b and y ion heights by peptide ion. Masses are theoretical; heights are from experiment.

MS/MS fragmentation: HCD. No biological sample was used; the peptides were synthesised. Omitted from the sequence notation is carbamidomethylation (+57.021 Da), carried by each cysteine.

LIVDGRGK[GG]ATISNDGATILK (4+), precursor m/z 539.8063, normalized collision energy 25
• 147.113 : 7 = y1
• 187.144 : 3 = y3(2+)
• 227.175 : 39 = b2
• 260.197 : 5 = y2
• 326.244 : 2 = b3
• 359.211 : 3 = y7(2+)
• 373.281 : 3 = y3
• 459.748 : 4 = y9(2+)
• 474.329 : 11 = y4
• 516.290 : 6 = y10(2+)
• 545.366 : 5 = y5
• 563.322 : 5 = b10(2+)
• 572.651 : 7 = y16(3+)
• 602.387 : 27 = y6
• 610.994 : 7 = y17(3+)
• 619.864 : 4 = b11(2+)
• 633.009 : 4 = b18(3+)
• 644.017 : 100 = y18(3+)
• 663.380 : 3 = b12(2+)
• 681.711 : 19 = y19(3+)
• 717.414 : 20 = y7
• 723.402 : 4 = y13(2+)
• 751.912 : 9 = y14(2+)
• 831.457 : 11 = y8
• 915.987 : 4 = y17(2+)
• 918.489 : 21 = y9
• 949.010 : 2 = b18(2+)
• 1031.573 : 3 = y10

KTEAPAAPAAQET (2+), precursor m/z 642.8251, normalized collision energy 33
• 120.066 : 29 = y1
• 230.150 : 4 = b2
• 249.108 : 11 = y2
• 335.182 : 3 = b7(2+)
• 377.167 : 7 = y3
• 383.708 : 27 = b8(2+)
• 419.227 : 19 = b9(2+)
• 430.230 : 28 = b4
• 448.204 : 4 = y4
• 454.745 : 14 = b10(2+)
• 518.775 : 5 = b11(2+)
• 527.282 : 4 = b5
• 583.296 : 8 = b12(2+)
• 598.320 : 19 = b6
• 616.294 : 43 = y6
• 669.357 : 100 = b7
• 687.331 : 6 = y7
• 766.409 : 4 = b8
• 837.446 : 40 = b9
• 855.421 : 8 = y9
• 908.484 : 33 = b10
• 926.458 : 3 = y10
• 1036.542 : 17 = b11
• 1165.585 : 2 = b12

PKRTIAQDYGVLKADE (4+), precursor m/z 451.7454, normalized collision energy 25
• 148.060 : 7 = y1
• 288.155 : 5 = y5(2+)
• 304.175 : 4 = b8(3+)
• 334.124 : 1 = y3
• 334.216 : 2 = b6(2+)
• 337.690 : 4 = y6(2+)
• 377.537 : 1 = b10(3+)
• 398.245 : 10 = b7(2+)
• 455.759 : 91 = b8(2+)
• 462.219 : 17 = y4
• 537.291 : 14 = b9(2+)
• 552.974 : 8 = b15(3+)
• 565.801 : 100 = b10(2+)
• 569.641 : 2 = y15(3+)
• 575.304 : 53 = y5
• 615.336 : 16 = b11(2+)
• 667.425 : 1 = b6
• 671.878 : 3 = b12(2+)
• 674.372 : 7 = y6
• 731.393 : 15 = y7
• 910.510 : 1 = b8

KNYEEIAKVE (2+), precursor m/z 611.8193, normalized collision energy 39
• 148.060 : 100 = y1
• 243.145 : 33 = b2
• 247.129 : 92 = y2
• 375.224 : 67 = y3
• 389.193 : 25 = b6(2+)
• 406.208 : 25 = b3
• 446.261 : 33 = y4
• 535.251 : 33 = b4
• 664.294 : 50 = b5
• 777.378 : 42 = b6
• 848.415 : 50 = b7
• 976.510 : 8 = b8

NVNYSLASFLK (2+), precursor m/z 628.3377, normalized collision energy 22
• 147.113 : 5 = y1
• 214.119 : 77 = b2
• 260.197 : 3 = y2
• 328.162 : 16 = b3
• 407.265 : 3 = y3
• 491.225 : 12 = b4
• 494.297 : 9 = y4
• 521.782 : 5 = y9(2+)
• 565.334 : 11 = y5
• 571.316 : 6 = y10(2+)
• 578.257 : 3 = b5
• 678.419 : 9 = y6
• 691.341 : 1 = b6
• 762.378 : 2 = b7
• 765.451 : 32 = y7
• 928.514 : 24 = y8
• 1042.557 : 100 = y9
• 1109.563 : 2 = b10

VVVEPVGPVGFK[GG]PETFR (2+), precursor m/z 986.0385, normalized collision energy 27
• 175.119 : 2 = y1
• 199.144 : 17 = b2
• 298.213 : 15 = b3
• 423.235 : 2 = y3
• 427.255 : 14 = b4
• 524.308 : 4 = b5
• 548.283 : 2 = y8(2+)
• 623.376 : 5 = b6
• 646.343 : 6 = y10(2+)
• 649.330 : 20 = y5
• 674.854 : 20 = y11(2+)
• 680.398 : 6 = b7
• 724.388 : 3 = y12(2+)
• 772.915 : 100 = y13(2+)
• 837.436 : 13 = y14(2+)
• 876.519 : 3 = b9
• 886.970 : 8 = y15(2+)
• 891.468 : 8 = y6
• 936.504 : 1 = y16(2+)
• 1038.537 : 5 = y7
• 1080.609 : 2 = b11
• 1095.558 : 22 = y8
• 1194.627 : 2 = y9
• 1291.679 : 28 = y10
• 1322.747 : 4 = b12
• 1348.701 : 34 = y11
• 1447.769 : 5 = y12
• 1544.822 : 42 = y13
• 1673.865 : 4 = y14

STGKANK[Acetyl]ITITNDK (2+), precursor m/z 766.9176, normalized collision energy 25
• 147.113 : 20 = y1
• 189.087 : 4 = b2
• 262.140 : 16 = y2
• 374.203 : 19 = b4
• 376.183 : 16 = y3
• 445.241 : 36 = b5
• 477.230 : 71 = y4
• 559.283 : 9 = b6
• 590.314 : 28 = y5
• 644.367 : 30 = y11(2+)
• 672.878 : 100 = y12(2+)
• 691.362 : 72 = y6
• 693.865 : 16 = b13(2+)
• 723.402 : 6 = y13(2+)
• 729.389 : 23 = b7
• 804.446 : 37 = y7
• 842.473 : 51 = b8
• 943.521 : 20 = b9
• 974.552 : 21 = y8
• 1056.605 : 49 = b10
• 1088.595 : 53 = y9
• 1157.652 : 17 = b11
• 1159.632 : 86 = y10
• 1271.695 : 6 = b12
• 1386.722 : 25 = b13

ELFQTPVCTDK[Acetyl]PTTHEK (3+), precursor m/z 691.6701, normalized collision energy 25
• 147.113 : 1 = y1
• 243.134 : 18 = b2
• 356.685 : 4 = y6(2+)
• 390.202 : 2 = b3
• 441.738 : 3 = y7(2+)
• 499.251 : 1 = y8(2+)
• 518.261 : 2 = b4
• 549.775 : 2 = y9(2+)
• 619.309 : 2 = b5
• 629.790 : 11 = y10(2+)
• 679.324 : 2 = y11(2+)
• 712.362 : 19 = y6
• 727.851 : 100 = y12(2+)
• 778.375 : 71 = y13(2+)
• 842.404 : 17 = y14(2+)
• 882.468 : 7 = y7
• 915.938 : 33 = y15(2+)
• 997.495 : 4 = y8
• 1098.543 : 4 = y9
• 1258.573 : 2 = y10
• 1454.694 : 4 = y12

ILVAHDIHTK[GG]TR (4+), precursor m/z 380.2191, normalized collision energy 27
• 175.119 : 2 = y1
• 227.175 : 5 = b2
• 276.167 : 6 = y2
• 310.180 : 2 = y4(2+)
• 374.532 : 23 = y8(3+)
• 378.709 : 9 = y5(2+)
• 398.211 : 27 = y9(3+)
• 431.234 : 29 = y10(3+)
• 435.251 : 12 = y6(2+)
• 450.259 : 2 = b8(2+)
• 468.928 : 22 = y11(3+)
• 492.765 : 15 = y7(2+)
• 518.305 : 10 = y3
• 561.294 : 50 = y8(2+)
• 596.813 : 100 = y9(2+)
• 619.352 : 28 = y4
• 646.347 : 22 = y10(2+)
• 649.367 : 2 = b6
• 756.411 : 18 = y5
• 869.495 : 10 = y6
• 984.522 : 16 = y7

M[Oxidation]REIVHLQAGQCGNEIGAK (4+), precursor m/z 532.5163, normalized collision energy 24
• 147.113 : 8 = y1
• 218.150 : 4 = y2
• 275.171 : 30 = y3
• 316.174 : 3 = y6(2+)
• 341.852 : 2 = b8(3+)
• 344.685 : 3 = y7(2+)
• 384.538 : 6 = b10(3+)
• 388.255 : 21 = y4
• 391.703 : 4 = b6(2+)
• 424.700 : 19 = y8(2+)
• 427.224 : 16 = b11(3+)
• 448.245 : 2 = b7(2+)
• 480.568 : 9 = b12(3+)
• 512.274 : 27 = b8(2+)
• 517.298 : 20 = y5
• 537.589 : 2 = b14(3+)
• 547.792 : 34 = b9(2+)
• 576.303 : 70 = b10(2+)
• 580.603 : 15 = b15(3+)
• 631.341 : 31 = y6
• 640.332 : 100 = b11(2+)
• 645.339 : 1 = b5
• 660.984 : 1 = b18(3+)
• 688.362 : 52 = y7
• 720.348 : 12 = b12(2+)
• 741.860 : 5 = y14(2+)
• 748.858 : 11 = b13(2+)
• 805.880 : 6 = b14(2+)
• 848.393 : 24 = y8
• 870.401 : 9 = b15(2+)
• 895.482 : 1 = b7

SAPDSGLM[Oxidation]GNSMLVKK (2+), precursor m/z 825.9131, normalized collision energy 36
• 147.113 : 46 = y1
• 159.076 : 16 = b2
• 275.208 : 100 = y2
• 374.276 : 40 = y3
• 487.360 : 33 = y4
• 512.270 : 6 = y9(2+)
• 568.812 : 6 = y10(2+)
• 618.401 : 16 = y5
• 640.839 : 28 = y12(2+)
• 698.352 : 7 = y13(2+)
• 705.433 : 21 = y6
• 746.879 : 43 = y14(2+)
• 782.397 : 6 = y15(2+)
• 819.476 : 10 = y7
• 876.497 : 91 = y8
• 1023.533 : 44 = y9
• 1136.617 : 6 = y10
• 1193.638 : 23 = y11
• 1280.670 : 22 = y12
• 1395.697 : 8 = y13

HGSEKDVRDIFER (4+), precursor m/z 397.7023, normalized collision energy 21
• 175.119 : 7 = y1
• 195.088 : 5 = b2
• 226.119 : 3 = y3(2+)
• 270.132 : 4 = b5(2+)
• 282.120 : 5 = b3
• 303.823 : 2 = b8(3+)
• 304.162 : 10 = y2
• 327.646 : 37 = b6(2+)
• 342.165 : 13 = b9(3+)
• 350.517 : 3 = y8(3+)
• 379.860 : 4 = b10(3+)
• 411.162 : 25 = b4
• 418.225 : 5 = y6(2+)
• 428.883 : 3 = b11(3+)
• 451.230 : 11 = y3
• 465.241 : 1 = y11(3+)
• 467.759 : 81 = y7(2+)
• 471.897 : 5 = b12(3+)
• 484.248 : 15 = y12(3+)
• 512.744 : 5 = b9(2+)
• 525.272 : 100 = y8(2+)
• 539.257 : 3 = b5
• 564.314 : 4 = y4
• 569.286 : 4 = b10(2+)
• 589.320 : 6 = y9(2+)
• 642.820 : 3 = b11(2+)

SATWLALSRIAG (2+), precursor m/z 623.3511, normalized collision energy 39
• 147.076 : 5 = y2
• 159.076 : 21 = b2
• 416.262 : 9 = y4
• 446.203 : 3 = b4
• 503.294 : 24 = y5
• 616.378 : 33 = y6
• 687.415 : 100 = y7
• 800.499 : 69 = y8
• 986.578 : 22 = y9
• 1087.626 : 5 = y10

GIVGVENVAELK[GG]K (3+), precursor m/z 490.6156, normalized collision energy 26
• 147.113 : 10 = y1
• 171.113 : 32 = b2
• 270.181 : 10 = b3
• 327.203 : 2 = b4
• 351.711 : 6 = y5(2+)
• 389.251 : 10 = y2
• 426.271 : 3 = b5
• 458.267 : 4 = y7(2+)
• 502.335 : 18 = y3
• 522.788 : 10 = y8(2+)
• 555.314 : 3 = b6
• 572.322 : 8 = y9(2+)
• 600.833 : 42 = y10(2+)
• 631.377 : 41 = y4
• 650.367 : 100 = y11(2+)
• 669.357 : 13 = b7
• 702.414 : 75 = y5
• 768.425 : 4 = b8
• 801.483 : 10 = y6
• 915.526 : 15 = y7
• 1044.568 : 11 = y8